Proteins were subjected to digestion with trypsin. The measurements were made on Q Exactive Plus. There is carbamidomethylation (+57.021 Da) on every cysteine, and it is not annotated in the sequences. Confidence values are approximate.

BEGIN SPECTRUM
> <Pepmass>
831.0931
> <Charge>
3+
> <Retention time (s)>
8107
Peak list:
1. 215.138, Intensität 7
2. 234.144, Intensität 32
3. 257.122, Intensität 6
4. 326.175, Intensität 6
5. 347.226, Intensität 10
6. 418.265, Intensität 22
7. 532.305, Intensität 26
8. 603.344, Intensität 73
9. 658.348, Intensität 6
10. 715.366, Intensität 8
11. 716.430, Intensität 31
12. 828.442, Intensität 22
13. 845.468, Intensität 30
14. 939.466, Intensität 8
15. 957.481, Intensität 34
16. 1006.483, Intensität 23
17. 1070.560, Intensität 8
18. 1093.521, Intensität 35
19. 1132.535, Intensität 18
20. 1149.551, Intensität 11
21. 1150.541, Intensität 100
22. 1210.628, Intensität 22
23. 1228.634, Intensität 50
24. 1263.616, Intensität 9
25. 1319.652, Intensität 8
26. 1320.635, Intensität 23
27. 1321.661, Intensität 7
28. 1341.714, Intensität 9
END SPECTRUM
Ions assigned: -
Candidate peptides: no reliable match
Precursor neutral mass: 2490.257 Da